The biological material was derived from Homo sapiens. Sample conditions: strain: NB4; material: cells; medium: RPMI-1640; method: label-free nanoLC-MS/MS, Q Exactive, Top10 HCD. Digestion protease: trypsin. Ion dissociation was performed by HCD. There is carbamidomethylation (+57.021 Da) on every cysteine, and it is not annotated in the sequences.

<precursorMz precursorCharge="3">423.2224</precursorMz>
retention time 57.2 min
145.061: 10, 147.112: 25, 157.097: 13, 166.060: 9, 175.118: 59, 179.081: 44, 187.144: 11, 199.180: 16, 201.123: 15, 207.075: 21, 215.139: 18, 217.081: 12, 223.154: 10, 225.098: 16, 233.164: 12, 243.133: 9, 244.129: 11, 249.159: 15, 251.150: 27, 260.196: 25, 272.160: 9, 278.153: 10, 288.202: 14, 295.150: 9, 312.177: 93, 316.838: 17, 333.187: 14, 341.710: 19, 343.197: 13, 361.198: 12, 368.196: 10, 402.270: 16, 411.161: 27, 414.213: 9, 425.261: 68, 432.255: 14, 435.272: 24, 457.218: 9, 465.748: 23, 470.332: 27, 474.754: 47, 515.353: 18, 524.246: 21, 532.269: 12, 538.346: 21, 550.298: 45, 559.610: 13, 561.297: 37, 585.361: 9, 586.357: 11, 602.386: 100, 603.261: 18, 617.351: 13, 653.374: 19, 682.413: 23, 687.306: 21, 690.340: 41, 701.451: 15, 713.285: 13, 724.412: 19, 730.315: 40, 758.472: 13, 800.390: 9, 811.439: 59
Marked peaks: 175.118: y1 +R | 312.177: y2 +H | 425.261: y3 +I | 538.346: y4 +I | 653.374: y5 +D | 724.412: y6 +A | 811.439: y7 +S | 474.754: y8^2+ +H | 316.838: y8^3+ | 207.075: b1 +(carb)-Y | 457.218: b3 +IH | 730.315: b6 +SAD | 295.150: y2-NH3 | 465.748: y8-H2O^2+ | 179.081: a1 | 411.161: HSAD internal
Hits:
  (carb)-YIHSADIIHR (confidence 99%)
Mods: carbamylation on the N-terminus
Formula: C56H86N18O16
Explained intensity: 40%
Protein's organism: Homo sapiens
Precursor neutral mass: 1266.645 Da